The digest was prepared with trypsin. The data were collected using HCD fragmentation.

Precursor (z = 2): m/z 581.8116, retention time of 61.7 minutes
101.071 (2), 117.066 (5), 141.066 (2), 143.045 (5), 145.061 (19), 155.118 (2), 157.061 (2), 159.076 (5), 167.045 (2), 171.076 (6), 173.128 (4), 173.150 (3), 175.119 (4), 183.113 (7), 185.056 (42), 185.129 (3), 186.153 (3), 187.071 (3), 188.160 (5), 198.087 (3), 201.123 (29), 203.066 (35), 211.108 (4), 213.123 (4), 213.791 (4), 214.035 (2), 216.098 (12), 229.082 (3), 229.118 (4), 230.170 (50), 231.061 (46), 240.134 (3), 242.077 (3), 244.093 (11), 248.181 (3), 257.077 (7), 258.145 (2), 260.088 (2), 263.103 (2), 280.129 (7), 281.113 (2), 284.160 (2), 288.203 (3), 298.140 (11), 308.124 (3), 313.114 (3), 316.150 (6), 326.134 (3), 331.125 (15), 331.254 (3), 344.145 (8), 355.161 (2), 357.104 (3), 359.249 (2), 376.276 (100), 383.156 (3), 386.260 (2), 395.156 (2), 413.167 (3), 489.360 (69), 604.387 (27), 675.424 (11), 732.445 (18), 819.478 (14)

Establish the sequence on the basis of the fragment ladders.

Precursor record: m/z 581.8116 | charge 2+ | neutral mass 1161.609 Da.

Reading from the C-terminal end, the y series starts at water plus a proton (19.018):
y1 376.276: +357.258 = K(+229.16)
y2 489.360: +113.084 = L/I
y3 604.387: +115.027 = D
y4 675.424: +71.037 = A
y5 732.445: +57.021 = G
y6 819.478: +87.033 = S
Last y ion to MH+: 343.14 = residues not identified by this step

b ladder (N-terminus first), start = proton (1.007):
b2 231.061: +230.054 = a gap consistent with D + D
b3 344.145: +113.084 = L/I

Result: [gap 230.054]LSGADLK[TMT6plex], incomplete where a mass is shown. L = Leu or Ile.

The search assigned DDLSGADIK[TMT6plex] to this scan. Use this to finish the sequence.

DD weighs 230.054, for the gap of 230.054.
Peptide mass: 1161.608 Da (calculated).

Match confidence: 0.99
Assigned peaks:
int(SG-CO)	117.07
int(SG)	145.06
int(AD-CO)	159.08
int(LS-CO)	173.13
int(LS-H2O)	183.11
int(AD)	187.07
int(SGA-H2O)	198.09
int(LS)	201.12
a2	203.07
int(SGA)	216.10
int(DL)	229.12
cleaved tag	230.17
b2	231.06
int(LSG-H2O)	240.13
int(GAD)	244.09
int(LSG)	258.15
a3	316.15
b3-H2O	326.13
int(SGAD)	331.13
b3	344.15
y1-NH3	359.25
y1	376.28
b4-H2O	413.17
y2	489.36
y3	604.39
y4	675.42
y5	732.45
y6	819.48